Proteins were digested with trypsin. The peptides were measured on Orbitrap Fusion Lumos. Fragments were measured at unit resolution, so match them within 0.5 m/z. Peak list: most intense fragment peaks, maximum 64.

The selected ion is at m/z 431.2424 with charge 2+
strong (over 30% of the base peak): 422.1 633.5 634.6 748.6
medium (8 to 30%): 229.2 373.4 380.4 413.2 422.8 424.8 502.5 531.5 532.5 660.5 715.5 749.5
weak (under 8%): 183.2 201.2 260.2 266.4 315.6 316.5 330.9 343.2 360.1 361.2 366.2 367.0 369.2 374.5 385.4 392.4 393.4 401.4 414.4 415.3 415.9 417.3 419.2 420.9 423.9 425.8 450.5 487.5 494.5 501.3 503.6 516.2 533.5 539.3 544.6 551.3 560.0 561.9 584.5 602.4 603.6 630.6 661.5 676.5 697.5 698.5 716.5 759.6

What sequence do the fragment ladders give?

A neutral mass of 860.470 Da follows from the precursor at m/z 431.2424 with charge 2+.

Reading the y ions from the C-terminus, with water plus a proton (19.018) as the start:
y2 260.2: +241.2 = a gap (could be K/Q + L/I, in either order)
y3 373.4: +113.2 = L/I
y4 502.5: +129.1 = E
y5 633.5: +131.0 = M
y6 748.6: +115.1 = D
Step from the final y ion to the whole peptide (MH+): 112.9 = L/I

Starting from a proton (1.007), the b series reads from the N-terminus:
b2 229.2: +228.2 = a gap (could be D + L/I, or E + V, or M + P, or N + N, in either order)
b 602.4: +373.2 = residues not identified by this step
b 715.5: +113.1 = L/I
Delta (MH+ - H2O - last b): 128.0 = K/Q

The peptide that matches is LDMELLK, with a calculated mass of 860.468 Da. Note that the steps do not separate L from I or K from Q.

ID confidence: 99%
Peak identities:
m/z 633.5: y5+
m/z 748.6: y6+
m/z 422.1: parent-H2O++
m/z 634.6: y5+ isotope
m/z 229.2: b2+
m/z 749.5: y6+ isotope
m/z 502.5: y4+
m/z 373.4: y3+
m/z 715.5: b6+
m/z 201.2: a2+
m/z 260.2: y2+
m/z 602.4: b5+
m/z 697.5: b6-H2O+
m/z 716.5: b6+ isotope
m/z 503.6: y4+ isotope
m/z 374.5: y3+ isotope